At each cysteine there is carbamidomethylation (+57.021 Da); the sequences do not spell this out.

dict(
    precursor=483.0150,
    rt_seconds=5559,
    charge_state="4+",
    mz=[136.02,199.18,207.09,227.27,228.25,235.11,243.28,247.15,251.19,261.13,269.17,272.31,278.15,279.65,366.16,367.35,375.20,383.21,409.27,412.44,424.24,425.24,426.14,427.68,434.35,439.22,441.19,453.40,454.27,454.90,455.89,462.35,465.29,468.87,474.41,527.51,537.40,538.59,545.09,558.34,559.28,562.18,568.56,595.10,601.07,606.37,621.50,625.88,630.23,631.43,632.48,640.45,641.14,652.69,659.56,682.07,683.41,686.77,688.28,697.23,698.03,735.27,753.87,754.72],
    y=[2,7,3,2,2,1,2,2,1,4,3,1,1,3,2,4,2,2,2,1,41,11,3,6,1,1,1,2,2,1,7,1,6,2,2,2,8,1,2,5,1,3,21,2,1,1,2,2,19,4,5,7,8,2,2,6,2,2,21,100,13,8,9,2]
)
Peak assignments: 261.13 is y2 +NK, 424.24 is y3 +Y, 537.40 is y4 +I, 630.23 is y11^2+, 735.27 is y13^2+ +PI, 227.27 is b2 +LI, 558.34 is b5 +AYP, 640.45 is b12^2+, 697.23 is b13^2+ +L, 753.87 is b14^2+ +I, 199.18 is a2, 688.28 is b13-H2O^2+ or b13-NH3^2+, 425.24 is y3 iso1, 538.59 is y4 iso1, 559.28 is b5 iso1
Proposed peptides: {"LIAYPIAVEALSLIYNK and a calcium ion in place of two protons (+37.947 Da), position not fixed by the fragments": "probable, 90%"}
Neutral mass: 1928.031 Da

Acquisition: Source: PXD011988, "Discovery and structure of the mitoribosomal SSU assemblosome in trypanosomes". Sample species: Trypanosoma brucei brucei TREU927. Sample details: strain: TREU927; material: affinity-purified mitoribosomal small subunit assembly intermediate. Peptides were produced with trypsin as the protease. MS/MS acquired on LTQ Orbitrap Elite. Fragments were measured at unit resolution, so match them within 0.5 m/z.